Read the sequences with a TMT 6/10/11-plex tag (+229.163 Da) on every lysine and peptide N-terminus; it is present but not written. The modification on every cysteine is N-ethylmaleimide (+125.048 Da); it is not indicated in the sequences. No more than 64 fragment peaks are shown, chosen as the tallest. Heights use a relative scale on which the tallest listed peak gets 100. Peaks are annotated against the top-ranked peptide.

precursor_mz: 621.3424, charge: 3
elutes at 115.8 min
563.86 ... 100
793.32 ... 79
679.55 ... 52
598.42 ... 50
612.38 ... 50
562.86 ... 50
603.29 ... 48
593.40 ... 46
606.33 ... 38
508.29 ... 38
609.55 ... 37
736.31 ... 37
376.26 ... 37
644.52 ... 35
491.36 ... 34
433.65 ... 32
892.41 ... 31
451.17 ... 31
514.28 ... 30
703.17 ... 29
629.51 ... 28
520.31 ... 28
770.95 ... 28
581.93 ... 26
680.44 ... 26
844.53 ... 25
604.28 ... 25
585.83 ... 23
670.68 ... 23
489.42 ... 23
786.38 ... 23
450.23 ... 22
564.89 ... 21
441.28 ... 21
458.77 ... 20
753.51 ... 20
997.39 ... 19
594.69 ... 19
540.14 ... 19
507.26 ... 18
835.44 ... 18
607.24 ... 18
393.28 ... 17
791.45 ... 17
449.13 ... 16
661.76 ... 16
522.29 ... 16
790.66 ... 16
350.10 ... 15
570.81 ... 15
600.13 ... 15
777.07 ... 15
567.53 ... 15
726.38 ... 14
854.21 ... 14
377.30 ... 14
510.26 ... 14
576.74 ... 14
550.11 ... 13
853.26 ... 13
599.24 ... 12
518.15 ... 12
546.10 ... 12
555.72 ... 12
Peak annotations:
393.28 → y3
514.28 → b6 2+
522.29 → y4
563.86 → b7 2+
603.29 → y10 2+
736.31 → y6
770.95 → b11 2+
786.38 → b4
835.44 → y7
844.53 → b12 2+
Match: VCTQLQVLTEAFR
How sure: good, 90%
Mass error: +4.5 ppm; Share of listed intensity explained: 20%

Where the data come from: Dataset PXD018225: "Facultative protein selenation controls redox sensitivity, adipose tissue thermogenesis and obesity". The sample was prepared from Mus musculus. Cleaved with trypsin. Which instrument and fragmentation? LTQ Orbitrap Velos and CID. Expect fragment mass errors of up to 0.5 m/z.